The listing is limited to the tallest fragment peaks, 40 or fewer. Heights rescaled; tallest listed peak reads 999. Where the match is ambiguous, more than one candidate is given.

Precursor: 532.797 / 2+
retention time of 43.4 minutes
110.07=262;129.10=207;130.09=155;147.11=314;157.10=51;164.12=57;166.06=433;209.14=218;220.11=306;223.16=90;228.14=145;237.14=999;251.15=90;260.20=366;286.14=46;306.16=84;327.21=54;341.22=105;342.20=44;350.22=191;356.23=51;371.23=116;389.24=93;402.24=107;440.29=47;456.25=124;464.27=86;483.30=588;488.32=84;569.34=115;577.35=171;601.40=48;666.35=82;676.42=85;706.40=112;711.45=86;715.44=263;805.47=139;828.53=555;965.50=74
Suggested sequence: VGEIFDGTVK
Estimated probability: 90%
Could also be: none
Molecular formula: C48H77N11O16 | Matched intensity: 13% | Protein match: Polyribonucleotide nucleotidyltransferase (pnp, A0AAW9JXG9) | Protein's organism: Carnobacterium maltaromaticum | Observed mass: 1063.579 Da | Residues the ladder does not order: F5-V9
Fragment matches: y1 at 147.11, y6 at 666.35, y9 at 965.50, b2 at 157.10, b3 at 286.14, y1-NH3 at 130.09, a2 at 129.10
Probably co-isolated: VHINIVEIK, charge 2, m/z 532.83; its peaks: b2 at 237.14, y2 at 260.20, b3 at 350.22, y3 at 389.24, b4 at 464.27, y4 at 488.32, b5 at 577.35, y5 at 601.40, b6 at 676.42, y6 at 715.44, b7 at 805.47, y7 at 828.53

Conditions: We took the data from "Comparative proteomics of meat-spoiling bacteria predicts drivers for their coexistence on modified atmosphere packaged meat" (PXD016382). Experimental condition: material: bacterial cells; medium: meat simulation medium; time: exponential growth phase. Enzyme used for proteolysis: trypsin. Spectra were acquired by HCD fragmentation; the instrument was Q Exactive HF-X.